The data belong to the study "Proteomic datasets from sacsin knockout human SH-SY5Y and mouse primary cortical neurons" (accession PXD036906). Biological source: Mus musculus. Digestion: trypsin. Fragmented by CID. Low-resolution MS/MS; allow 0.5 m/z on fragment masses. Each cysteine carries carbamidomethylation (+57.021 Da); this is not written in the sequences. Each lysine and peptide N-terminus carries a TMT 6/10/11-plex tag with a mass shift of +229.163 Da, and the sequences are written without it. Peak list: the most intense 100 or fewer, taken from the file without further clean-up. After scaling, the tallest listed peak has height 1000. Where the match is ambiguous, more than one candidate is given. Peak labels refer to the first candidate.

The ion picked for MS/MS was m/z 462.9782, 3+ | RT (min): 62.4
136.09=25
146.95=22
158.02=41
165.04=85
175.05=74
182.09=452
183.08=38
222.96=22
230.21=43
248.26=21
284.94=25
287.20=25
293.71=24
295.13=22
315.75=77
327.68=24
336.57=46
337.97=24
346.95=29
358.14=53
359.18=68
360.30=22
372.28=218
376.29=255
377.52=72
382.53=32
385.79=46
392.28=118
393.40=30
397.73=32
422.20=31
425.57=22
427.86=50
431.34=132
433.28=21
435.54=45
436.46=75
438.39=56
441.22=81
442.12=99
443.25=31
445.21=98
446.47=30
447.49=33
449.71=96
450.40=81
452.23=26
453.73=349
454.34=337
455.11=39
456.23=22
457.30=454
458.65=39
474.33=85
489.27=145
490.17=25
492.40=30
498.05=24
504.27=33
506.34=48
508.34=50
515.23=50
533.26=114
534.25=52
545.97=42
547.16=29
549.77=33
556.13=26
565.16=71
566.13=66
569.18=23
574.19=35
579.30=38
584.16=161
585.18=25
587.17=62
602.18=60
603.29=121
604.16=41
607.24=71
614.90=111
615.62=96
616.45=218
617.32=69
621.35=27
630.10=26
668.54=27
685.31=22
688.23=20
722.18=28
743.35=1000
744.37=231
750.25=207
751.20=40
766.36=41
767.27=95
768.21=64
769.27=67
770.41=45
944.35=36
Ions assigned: [(376.29, "y1 +K"), (489.27, "y2 +I"), (445.21, "y6²⁺"), (449.71, "b6²⁺"), (457.30, "precursor-H2O³⁺"), (490.17, "y2 iso1")]
Top candidate: RLSIAQIK (probable)
Mods: only the fixed ones | Theoretical neutral mass: 1385.9124 Da | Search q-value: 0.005 | Protein match: Serine/threonine-protein kinase SIK2 (Sik2, Q8CFH6) | Position in protein: 259-266 | Residues the ladder does not order: R1-L2, S3-Q6